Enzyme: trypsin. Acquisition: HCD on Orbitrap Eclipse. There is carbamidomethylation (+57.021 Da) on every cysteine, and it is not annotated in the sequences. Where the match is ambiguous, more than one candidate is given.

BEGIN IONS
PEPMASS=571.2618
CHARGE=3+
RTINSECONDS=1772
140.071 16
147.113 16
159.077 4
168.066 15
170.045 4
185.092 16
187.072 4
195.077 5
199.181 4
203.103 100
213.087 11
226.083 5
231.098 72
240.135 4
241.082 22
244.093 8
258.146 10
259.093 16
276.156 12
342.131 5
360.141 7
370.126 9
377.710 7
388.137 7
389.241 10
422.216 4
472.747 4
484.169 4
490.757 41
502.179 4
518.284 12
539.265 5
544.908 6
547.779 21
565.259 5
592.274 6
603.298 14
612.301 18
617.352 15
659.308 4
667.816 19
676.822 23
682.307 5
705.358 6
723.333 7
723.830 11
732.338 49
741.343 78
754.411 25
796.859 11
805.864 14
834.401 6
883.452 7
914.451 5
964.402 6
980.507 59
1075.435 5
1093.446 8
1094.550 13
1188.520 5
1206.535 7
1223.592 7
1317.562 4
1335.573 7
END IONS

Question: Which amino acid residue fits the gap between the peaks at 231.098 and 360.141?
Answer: The spacing comes out at 129.043. That corresponds to glutamate (E), residue mass 129.043.

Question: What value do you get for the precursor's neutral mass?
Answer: Neutral mass = 3 × (m/z − 1.00728) = 1710.764 Da.

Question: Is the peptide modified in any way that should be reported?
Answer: None to report.

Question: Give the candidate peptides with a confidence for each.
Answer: TEEEENPEHVEIEK (99%)

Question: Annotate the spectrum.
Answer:
147.113 → y1
203.103 → a2
213.087 → b2-H2O
226.083 → int(EN-H2O)
231.098 → b2
241.082 → int(EE-H2O)
244.093 → int(EN)
258.146 → y2-H2O
259.093 → int(EE)
276.156 → y2
342.131 → b3-H2O
360.141 → b3
370.126 → int(EEE-H2O)
377.710 → y6++
388.137 → int(EEE)
389.241 → y3
490.757 → y8++
502.179 → int(EEEN)
518.284 → y4
539.265 → y9-NH3++
547.779 → y9++
565.259 → parent-H2O+++
592.274 → int(PEHVE)
603.298 → y10-H2O++
612.301 → y10++
617.352 → y5
667.816 → y11-H2O++
676.822 → y11++
705.358 → int(PEHVEI)
732.338 → y12-H2O++
741.343 → y12++
754.411 → y6
796.859 → y13-H2O++
805.864 → y13++
883.452 → y7
980.507 → y8
1094.550 → y9
1223.592 → y10

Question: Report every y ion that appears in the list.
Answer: y1, y2, y3, y4, y5, y6, y7, y8, y9, y10, y11, y12 and y13.

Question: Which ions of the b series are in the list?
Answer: b2 and b3.